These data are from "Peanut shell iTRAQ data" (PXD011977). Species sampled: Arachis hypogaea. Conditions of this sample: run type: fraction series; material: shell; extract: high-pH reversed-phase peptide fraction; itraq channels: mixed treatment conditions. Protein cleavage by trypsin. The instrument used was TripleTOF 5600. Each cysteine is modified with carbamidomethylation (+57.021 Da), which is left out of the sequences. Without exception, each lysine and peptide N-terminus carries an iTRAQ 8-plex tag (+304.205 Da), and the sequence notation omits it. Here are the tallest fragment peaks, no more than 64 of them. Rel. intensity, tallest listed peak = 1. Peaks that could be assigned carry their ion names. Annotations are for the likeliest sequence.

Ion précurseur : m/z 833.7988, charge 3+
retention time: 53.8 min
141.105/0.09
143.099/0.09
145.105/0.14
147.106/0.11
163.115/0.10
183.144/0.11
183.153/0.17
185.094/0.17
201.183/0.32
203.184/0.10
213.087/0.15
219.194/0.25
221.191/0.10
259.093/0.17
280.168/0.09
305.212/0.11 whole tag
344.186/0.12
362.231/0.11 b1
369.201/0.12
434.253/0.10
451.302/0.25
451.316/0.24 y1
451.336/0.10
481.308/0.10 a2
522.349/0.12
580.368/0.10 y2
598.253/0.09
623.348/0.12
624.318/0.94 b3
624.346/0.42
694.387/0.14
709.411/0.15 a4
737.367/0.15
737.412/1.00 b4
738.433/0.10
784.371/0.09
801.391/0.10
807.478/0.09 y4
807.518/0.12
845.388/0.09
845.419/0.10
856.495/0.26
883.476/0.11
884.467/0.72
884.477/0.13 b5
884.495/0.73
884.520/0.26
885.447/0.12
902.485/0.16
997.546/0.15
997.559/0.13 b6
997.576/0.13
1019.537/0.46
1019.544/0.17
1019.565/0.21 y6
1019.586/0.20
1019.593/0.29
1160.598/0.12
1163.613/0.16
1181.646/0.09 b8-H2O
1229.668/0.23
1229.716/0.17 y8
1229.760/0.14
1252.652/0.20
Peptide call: GFDLFITTAPIPDLNEK
P(correct): 99%
Mods: only the fixed ones; Calculated mass: 2498.3882 Da; Precursor error: -5.4 ppm; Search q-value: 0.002; Precursor neutral mass: 2498.375 Da; Order not fixed by the main ion series: F2-D3, T7-A9, P10-I11, P12-D13, L14-N15